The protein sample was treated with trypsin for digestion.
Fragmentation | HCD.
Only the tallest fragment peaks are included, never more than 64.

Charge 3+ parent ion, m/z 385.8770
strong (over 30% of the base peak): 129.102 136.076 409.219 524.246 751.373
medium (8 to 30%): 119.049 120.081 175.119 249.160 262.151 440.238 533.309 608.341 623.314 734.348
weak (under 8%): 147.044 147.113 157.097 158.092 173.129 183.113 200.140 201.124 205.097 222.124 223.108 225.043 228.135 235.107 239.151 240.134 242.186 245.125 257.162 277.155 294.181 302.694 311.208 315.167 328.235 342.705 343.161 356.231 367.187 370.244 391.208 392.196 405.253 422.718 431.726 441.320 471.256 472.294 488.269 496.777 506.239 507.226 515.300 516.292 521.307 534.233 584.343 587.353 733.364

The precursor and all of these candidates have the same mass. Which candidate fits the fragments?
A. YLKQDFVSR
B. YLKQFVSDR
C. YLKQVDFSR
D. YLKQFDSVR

C, which is YLKQVDFSR. For the b and y ions, the match counts are 9 for A, 8 for B, 11 for C and 8 for D.

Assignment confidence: 0.99
Annotation: 136.08 is imm. Y; 409.22 is y3; 524.25 is y4; 751.37 is y6; 249.16 is a2; 623.31 is y5; 175.12 is y1; 262.15 is y2; 440.24 is y7++; 734.35 is y6-NH3; 533.31 is b4; 120.08 is imm. F; 245.13 is y2-NH3; 242.19 is LK internal; 235.11 is FS internal; 733.36 is y6-H2O; 431.73 is y7-NH3++; 471.26 is KQVD internal; 370.24 is LKQ internal; 277.16 is b2; 496.78 is y8++; 391.21 is y3-H2O; 158.09 is y1-NH3; 392.20 is y3-NH3; 506.24 is y4-H2O; 488.27 is y8-NH3++; 257.16 is KQ internal; 367.19 is y6-H2O++; 515.30 is b4-H2O; 228.14 is QV internal; 405.25 is b3; 343.16 is QVD internal; 200.14 is QV-CO internal; 356.23 is KQV internal